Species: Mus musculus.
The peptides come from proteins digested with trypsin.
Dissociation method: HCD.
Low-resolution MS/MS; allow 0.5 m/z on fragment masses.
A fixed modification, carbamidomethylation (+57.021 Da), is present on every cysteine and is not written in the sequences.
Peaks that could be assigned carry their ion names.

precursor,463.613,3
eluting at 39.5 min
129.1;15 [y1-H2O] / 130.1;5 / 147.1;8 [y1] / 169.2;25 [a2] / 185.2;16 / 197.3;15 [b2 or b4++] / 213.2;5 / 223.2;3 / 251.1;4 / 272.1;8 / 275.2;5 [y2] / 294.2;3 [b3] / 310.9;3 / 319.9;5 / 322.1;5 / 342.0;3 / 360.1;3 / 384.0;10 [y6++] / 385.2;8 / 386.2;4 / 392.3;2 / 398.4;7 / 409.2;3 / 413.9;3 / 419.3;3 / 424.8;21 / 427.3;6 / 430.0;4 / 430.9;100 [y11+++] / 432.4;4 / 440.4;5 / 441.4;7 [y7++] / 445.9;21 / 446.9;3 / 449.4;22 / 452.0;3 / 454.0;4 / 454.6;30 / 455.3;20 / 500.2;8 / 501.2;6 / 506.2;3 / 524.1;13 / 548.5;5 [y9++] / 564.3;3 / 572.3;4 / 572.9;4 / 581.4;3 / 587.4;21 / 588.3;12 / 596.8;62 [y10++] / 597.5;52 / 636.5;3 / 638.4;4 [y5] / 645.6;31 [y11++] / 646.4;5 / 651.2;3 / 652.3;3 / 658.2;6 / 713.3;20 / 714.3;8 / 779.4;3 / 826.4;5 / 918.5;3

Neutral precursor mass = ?
The calculation (m/z − 1.00728) × 3 returns 1387.817 Da.

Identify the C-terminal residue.
The residue is lysine (K).

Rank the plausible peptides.
VPPVDDKHLLKK (99%)

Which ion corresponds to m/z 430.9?
The peak at m/z 430.9 is y11+++: the last 11 residues (PPVDDKHLLKK), charge 3+.

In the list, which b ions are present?
b3.